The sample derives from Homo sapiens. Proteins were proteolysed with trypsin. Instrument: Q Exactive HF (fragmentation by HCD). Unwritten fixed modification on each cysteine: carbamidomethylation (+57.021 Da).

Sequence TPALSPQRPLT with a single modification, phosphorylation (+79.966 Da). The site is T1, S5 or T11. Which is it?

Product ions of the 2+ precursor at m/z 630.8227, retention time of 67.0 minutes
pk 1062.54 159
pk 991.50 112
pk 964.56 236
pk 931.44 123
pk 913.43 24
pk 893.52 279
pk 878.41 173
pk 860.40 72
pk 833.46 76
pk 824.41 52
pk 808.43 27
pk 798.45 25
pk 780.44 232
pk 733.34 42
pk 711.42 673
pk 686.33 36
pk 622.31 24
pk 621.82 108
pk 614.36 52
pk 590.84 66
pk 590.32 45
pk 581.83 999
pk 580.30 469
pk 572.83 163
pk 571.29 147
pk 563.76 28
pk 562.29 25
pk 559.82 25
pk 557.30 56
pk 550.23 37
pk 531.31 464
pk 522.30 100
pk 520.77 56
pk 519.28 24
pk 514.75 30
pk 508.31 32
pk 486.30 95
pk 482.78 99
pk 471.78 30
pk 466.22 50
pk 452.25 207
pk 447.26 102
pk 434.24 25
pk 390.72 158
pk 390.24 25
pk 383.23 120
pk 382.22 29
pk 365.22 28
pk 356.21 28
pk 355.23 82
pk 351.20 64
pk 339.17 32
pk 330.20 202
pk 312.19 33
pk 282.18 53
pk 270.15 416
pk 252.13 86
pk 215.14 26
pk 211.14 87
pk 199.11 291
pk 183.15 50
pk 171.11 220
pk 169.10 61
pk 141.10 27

The signal assigned to b2 at 199.11, b3 at 270.15 and y10++ at 580.30 is compatible with S5 and not with T1. When tested against y3 at 330.20, y6 at 711.42 and b8 at 931.44, the placement at S5 holds and the placement at T11 does not. Answer: S5 (TPALS(+79.97)PQRPLT).

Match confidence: secure
Peak annotations: 141.10: internal PA-CO | 169.10: internal PA | 171.11: a2 | 183.15: internal PL-CO | 199.11: b2 | 211.14: internal PL | 215.14: y2-H2O | 252.13: b3-H2O | 270.15: b3 | 282.18: internal PAL | 312.19: y3-H2O | 330.20: y3 | 355.23: a4 | 356.21: y6++ | 365.22: b4-H2O | 382.22: internal PQR | 383.23: b4 | 390.72: y7-H3PO4++ | 447.26: y8-H3PO4++ | 452.25: b5-H3PO4 | 466.22: b8++ | 482.78: y9-H3PO4++ | 486.30: y4 | 514.75: b9++ | 522.30: b10-H3PO4++ | 531.31: y10-H3PO4++ | 550.23: b5 | 562.29: b10-H2O++ | 571.29: b10++ | 580.30: y10++ | 581.83: parent-H3PO4++ | 614.36: y5 | 621.82: parent-H2O++ | 622.31: parent-NH3++ | 711.42: y6 | 780.44: y7-H3PO4 | 833.46: b8-H3PO4 | 860.40: y7-H2O | 878.41: y7 | 893.52: y8-H3PO4 | 913.43: b8-H2O | 931.44: b8 | 964.56: y9-H3PO4 | 991.50: y8 | 1062.54: y9